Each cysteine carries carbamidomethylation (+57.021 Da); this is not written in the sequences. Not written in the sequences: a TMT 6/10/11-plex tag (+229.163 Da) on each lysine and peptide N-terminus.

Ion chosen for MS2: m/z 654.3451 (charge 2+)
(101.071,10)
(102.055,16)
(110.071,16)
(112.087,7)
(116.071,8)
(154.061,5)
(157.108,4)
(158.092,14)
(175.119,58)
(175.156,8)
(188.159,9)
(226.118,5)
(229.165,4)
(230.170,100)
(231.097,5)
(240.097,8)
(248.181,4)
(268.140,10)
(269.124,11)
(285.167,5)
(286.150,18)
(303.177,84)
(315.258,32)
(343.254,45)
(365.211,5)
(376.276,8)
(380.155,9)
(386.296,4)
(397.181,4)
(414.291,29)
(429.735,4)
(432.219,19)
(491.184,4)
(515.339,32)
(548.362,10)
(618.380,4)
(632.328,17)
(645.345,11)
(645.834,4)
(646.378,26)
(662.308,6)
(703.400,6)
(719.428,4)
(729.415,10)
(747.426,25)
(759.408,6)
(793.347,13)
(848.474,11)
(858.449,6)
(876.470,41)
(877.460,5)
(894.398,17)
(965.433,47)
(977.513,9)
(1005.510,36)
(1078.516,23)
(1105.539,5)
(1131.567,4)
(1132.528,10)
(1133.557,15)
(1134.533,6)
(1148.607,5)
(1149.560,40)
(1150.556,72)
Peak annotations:
* 175.119 = y1 +R
* 303.177 = y2 +Q
* 432.219 = y3 +E
* 662.308 = y5 +TE
* 793.347 = y6 +M
* 397.181 = y6²⁺
* 894.398 = y7 +T
* 965.433 = y8 +A
* 343.254 = b1 +L
* 414.291 = b2 +A
* 515.339 = b3 +T
* 646.378 = b4 +M
* 747.426 = b5 +T
* 876.470 = b6 +E
* 1005.510 = b7 +E
* 157.108 = y1-H2O
* 158.092 = y1-NH3
* 285.167 = y2-H2O
* 286.150 = y2-NH3
* 729.415 = b5-H2O
* 315.258 = a1
* 386.296 = a2
* 618.380 = a4
* 719.428 = a5
* 848.474 = a6
* 977.513 = a7
* 645.834 = precursor-NH3²⁺
* 231.097 = internal TE
* 101.071 = Imm-Q
* 102.055 = Imm-E
* 112.087 = Imm-R-NH3
* 230.170 = cleaved tag
Sequences that fit:
1. LATMTEEQR (confidence 99%)
Chemical formula: C51[13C]4H95N14[15N]O19S
Bond coverage: 8 of 8
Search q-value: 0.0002
Protein: Tyrosine-protein kinase BAZ1B (BAZ1B, A0A8V1AMK9)
Precursor neutral mass: 1306.676 Da
Order not fixed by the main ion series: none

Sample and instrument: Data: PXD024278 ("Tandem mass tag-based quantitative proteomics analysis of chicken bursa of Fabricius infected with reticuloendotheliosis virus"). Origin (species): Gallus gallus. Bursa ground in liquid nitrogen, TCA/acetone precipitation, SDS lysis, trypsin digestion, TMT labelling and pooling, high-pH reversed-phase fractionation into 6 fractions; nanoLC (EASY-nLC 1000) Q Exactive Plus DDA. Sample details: strain: specific-pathogen-free chicken; material: bursa of Fabricius; fraction: 5. Digest: trypsin. Instrument used: Q Exactive Plus. Fragmentation used: HCD.